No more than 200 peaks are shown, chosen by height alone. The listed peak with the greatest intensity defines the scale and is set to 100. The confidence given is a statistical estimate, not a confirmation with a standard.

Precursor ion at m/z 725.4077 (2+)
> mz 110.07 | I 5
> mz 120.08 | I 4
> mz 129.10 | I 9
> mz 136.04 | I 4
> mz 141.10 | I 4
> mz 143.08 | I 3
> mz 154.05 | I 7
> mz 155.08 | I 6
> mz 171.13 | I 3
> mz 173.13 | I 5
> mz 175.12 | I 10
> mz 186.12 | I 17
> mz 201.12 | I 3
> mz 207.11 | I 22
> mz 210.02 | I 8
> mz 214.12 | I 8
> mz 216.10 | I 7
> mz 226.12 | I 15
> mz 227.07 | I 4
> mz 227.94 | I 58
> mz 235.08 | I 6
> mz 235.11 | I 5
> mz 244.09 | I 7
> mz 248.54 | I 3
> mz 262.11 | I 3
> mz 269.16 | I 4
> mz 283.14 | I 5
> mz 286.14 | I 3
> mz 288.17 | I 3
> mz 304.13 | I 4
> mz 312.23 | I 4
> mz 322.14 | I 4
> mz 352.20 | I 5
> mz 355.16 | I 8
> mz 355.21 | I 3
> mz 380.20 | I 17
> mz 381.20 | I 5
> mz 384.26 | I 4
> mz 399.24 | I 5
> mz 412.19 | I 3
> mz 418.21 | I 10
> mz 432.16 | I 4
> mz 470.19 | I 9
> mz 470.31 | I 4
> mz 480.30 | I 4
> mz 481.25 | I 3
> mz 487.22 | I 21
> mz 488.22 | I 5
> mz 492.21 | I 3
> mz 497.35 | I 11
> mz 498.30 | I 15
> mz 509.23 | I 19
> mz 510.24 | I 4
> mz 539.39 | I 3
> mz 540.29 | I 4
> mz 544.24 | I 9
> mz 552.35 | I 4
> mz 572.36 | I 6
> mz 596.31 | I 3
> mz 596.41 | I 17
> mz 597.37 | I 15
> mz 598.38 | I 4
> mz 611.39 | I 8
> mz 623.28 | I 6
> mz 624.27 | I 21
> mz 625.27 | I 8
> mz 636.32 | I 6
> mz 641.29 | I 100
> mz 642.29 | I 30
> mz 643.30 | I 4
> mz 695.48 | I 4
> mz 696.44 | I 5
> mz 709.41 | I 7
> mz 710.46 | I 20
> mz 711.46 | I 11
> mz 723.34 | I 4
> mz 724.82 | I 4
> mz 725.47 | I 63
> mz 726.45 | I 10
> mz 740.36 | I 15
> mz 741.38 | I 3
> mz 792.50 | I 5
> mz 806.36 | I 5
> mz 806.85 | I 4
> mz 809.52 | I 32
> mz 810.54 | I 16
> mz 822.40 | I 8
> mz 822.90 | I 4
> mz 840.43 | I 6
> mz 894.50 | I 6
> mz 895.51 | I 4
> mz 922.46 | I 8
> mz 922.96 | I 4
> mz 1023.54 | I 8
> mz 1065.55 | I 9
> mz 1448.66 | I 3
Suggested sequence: NVGKVVLVPGPQEN, very high, 99%
Calculated mass: 1448.7987 Da | Precursor error: +1.5 ppm | Intensity explained: 49% | Measured neutral mass: 1448.801 Da
Explained peaks:
internal PG: 155.08
a2: 186.12
b2: 214.12
internal PQ: 226.12
y2-18: 244.09
y2: 262.11
internal GPQ: 283.14
internal VVL: 312.23
internal PQE: 355.16
internal PGPQ: 380.20
internal PGPQ 13C: 381.20
internal VGKV: 384.26
b4: 399.24
y4-17: 470.19
b5-18: 480.30
y4: 487.22
y4 13C: 488.22
b5: 498.30
internal PGPQE: 509.23
internal PGPQE 13C: 510.24
y5: 544.24
b6: 597.37
b6 13C: 598.38
y6-18: 623.28
y6-17: 624.27
y6-17 13C: 625.27
y6: 641.29
y6 13C: 642.29
y6 13C2: 643.30
b7: 710.46
b7 13C: 711.46
y7: 740.36
b8-17: 792.50
b8: 809.52

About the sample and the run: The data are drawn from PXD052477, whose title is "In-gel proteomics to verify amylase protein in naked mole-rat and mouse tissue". Species in the dataset: Mus musculus and Heterocephalus glaber. Experimental condition: extract: in-gel tryptic digest. Cleavage enzyme: trypsin. Fragmentation was carried out by HCD, with Orbitrap Exploris 480 as the instrument.